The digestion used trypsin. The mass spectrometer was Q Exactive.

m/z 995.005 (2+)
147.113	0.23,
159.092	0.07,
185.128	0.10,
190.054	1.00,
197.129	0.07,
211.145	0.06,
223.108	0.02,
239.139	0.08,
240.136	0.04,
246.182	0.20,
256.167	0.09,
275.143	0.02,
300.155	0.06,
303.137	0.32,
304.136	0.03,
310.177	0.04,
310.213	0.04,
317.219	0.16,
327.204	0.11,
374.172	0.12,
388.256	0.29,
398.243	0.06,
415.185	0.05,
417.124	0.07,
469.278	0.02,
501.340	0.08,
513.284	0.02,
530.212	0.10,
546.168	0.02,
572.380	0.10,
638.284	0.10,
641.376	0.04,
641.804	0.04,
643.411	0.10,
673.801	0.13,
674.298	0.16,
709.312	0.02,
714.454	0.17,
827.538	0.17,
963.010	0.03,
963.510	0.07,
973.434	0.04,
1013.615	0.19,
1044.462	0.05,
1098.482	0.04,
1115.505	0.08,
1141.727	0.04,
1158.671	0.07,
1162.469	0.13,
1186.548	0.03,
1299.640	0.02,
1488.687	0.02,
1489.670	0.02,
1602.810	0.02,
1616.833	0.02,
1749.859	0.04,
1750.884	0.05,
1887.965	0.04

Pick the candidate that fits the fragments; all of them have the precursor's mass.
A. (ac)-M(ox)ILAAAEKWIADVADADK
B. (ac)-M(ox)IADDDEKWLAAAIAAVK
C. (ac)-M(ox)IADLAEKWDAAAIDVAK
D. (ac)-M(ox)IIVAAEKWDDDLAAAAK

Chosen: B ((ac)-M(ox)IADDDEKWLAAAIAAVK). Matching b and y ions: 3 for A, 18 for B, 5 for C and 3 for D.

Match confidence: 99%
Identified fragments:
147.11	y1
159.09	Imm-W
185.13	int(IA)
190.05	b1
239.14	b2-CH4SO
246.18	y2
256.17	int(LAA)
275.14	a2
300.16	int(IAD)
303.14	b2
310.18	b3-CH4SO
317.22	y3
327.20	int(LAAA)
374.17	b3
388.26	y4
415.19	int(IADD)
417.12	int(ADDD)
501.34	y5
572.38	y6
638.28	b10²⁺
643.41	y7
673.80	b11²⁺
674.30	b11²⁺ M+1
709.31	b12²⁺
714.45	y8
827.54	y9
963.01	p-CH4SO²⁺
963.51	p-CH4SO²⁺ M+1
1013.62	y10
1098.48	b9-CH4SO
1162.47	b9
1488.69	b13